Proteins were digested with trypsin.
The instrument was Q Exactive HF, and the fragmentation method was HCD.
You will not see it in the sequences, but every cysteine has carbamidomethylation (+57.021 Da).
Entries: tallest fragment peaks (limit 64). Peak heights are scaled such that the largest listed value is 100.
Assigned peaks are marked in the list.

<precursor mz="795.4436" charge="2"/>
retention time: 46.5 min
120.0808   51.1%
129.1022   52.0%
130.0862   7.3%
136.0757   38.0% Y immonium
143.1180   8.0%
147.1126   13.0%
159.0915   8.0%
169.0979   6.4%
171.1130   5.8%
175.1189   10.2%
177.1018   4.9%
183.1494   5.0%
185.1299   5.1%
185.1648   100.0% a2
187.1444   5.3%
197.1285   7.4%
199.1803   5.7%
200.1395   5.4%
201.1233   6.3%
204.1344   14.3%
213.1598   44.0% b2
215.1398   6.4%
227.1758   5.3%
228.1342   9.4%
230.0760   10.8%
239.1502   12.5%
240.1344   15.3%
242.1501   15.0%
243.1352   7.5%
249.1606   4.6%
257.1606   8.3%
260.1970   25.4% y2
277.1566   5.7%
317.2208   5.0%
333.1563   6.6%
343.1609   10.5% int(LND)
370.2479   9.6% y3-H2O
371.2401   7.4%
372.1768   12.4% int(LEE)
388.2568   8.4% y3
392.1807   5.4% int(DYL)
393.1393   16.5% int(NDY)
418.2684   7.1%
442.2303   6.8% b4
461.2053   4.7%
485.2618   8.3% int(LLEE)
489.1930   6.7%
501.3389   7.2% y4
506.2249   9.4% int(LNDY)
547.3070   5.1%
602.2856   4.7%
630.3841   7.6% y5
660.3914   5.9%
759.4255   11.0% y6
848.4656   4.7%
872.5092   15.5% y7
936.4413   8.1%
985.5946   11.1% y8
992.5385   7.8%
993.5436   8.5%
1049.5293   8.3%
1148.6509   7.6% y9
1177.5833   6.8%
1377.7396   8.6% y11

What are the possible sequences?
VLNDYLLEEIQKL, probability 0.99